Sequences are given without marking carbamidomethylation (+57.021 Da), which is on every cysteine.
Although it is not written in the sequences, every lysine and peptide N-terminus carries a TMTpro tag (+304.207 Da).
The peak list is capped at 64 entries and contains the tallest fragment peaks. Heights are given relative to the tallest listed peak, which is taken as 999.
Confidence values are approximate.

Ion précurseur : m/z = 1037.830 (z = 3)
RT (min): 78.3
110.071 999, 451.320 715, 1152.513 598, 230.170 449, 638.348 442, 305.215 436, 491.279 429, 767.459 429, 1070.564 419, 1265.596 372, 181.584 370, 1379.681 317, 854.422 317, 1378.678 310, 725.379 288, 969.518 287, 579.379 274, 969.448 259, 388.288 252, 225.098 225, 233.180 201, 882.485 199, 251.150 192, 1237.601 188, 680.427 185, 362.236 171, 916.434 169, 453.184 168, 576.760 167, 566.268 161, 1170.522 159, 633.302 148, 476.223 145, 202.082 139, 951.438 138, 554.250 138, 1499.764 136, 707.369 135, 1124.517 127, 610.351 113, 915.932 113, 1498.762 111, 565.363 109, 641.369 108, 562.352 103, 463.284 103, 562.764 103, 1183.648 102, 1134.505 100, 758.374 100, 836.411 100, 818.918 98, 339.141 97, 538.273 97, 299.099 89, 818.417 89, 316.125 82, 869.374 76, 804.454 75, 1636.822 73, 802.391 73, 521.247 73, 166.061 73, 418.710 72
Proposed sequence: GEFSEDS(+79.97)NIIHSNNITSDSTQK
Match confidence: firm
Modified residues: phosphorylation on S7
Formula: C115[13C]14H206N31[15N]4O51P
Calculated monoisotopic mass: 3110.4691 Da
Share of listed intensity explained: 73%
Cleavages seen: 16 of 21
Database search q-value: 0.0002
Protein's organism: Plasmodium falciparum
Observed mass: 3110.468 Da
Matched peaks:
110.071 999 "H immonium", 451.320 715 "y1", 1152.513 598 "b8-H3PO4", 230.170 449 "?", 638.348 442 "b3", 305.215 436 "tag ion", 491.279 429 "b2", 767.459 429 "y4", 1070.564 419 "y7", 1265.596 372 "b9-H3PO4", 181.584 370 "?", 1379.681 317 "b10-H3PO4 13C", 854.422 317 "b5", 1378.678 310 "b10-H3PO4", 725.379 288 "b4", 969.518 287 "y6", 579.379 274 "y2", 969.448 259 "b6", 388.288 252 "?", 225.098 225 "internal HS", 233.180 201 "?", 882.485 199 "y5", 251.150 192 "internal IH", 1237.601 188 "?", 680.427 185 "y3", 362.236 171 "b1", 916.434 169 "b14-H3PO4^2+ 13C", 453.184 168 "internal HSNN", 576.760 167 "?", 566.268 161 "?", 1170.522 159 "?", 633.302 148 "?", 476.223 145 "?", 202.082 139 "internal SN", 951.438 138 "b6-H2O", 554.250 138 "?", 1499.764 136 "y11 13C", 707.369 135 "b4-H2O", 1124.517 127 "?", 610.351 113 "a3", 915.932 113 "b14-H3PO4^2+", 1498.762 111 "y11", 565.363 109 "?", 641.369 108 "?", 562.352 103 "y2-NH3", 463.284 103 "a2", 562.764 103 "?", 1183.648 102 "y8", 1134.505 100 "?", 758.374 100 "b11-H3PO4^2+", 836.411 100 "b5-H2O", 818.918 98 "y12^2+ 13C", 339.141 97 "internal HSN", 538.273 97 "?", 299.099 89 "?", 818.417 89 "y12^2+", 316.125 82 "internal SNN", 869.374 76 "?", 804.454 75 "?", 1636.822 73 "?", 802.391 73 "?", 521.247 73 "?", 166.061 73 "?", 418.710 72 "?"

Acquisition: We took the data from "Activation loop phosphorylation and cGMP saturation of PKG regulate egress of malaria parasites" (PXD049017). This one is from Plasmodium falciparum 3D7. Experimental condition: strain: 3D7; material: schizonts; treatment: compound 2 for 2 h then washout for 15 min; extract: phosphopeptides (SMOAC TiO2 and Fe-NTA), high pH reversed-phase fraction; tmt mix: PKG-GFP control, pkg T695A and pkg T695E lines (rapamycin treated), 3 biological x 2 technical replicates; fraction: 4. Peptides were generated by digestion with trypsin. Acquired on Orbitrap Eclipse with HCD.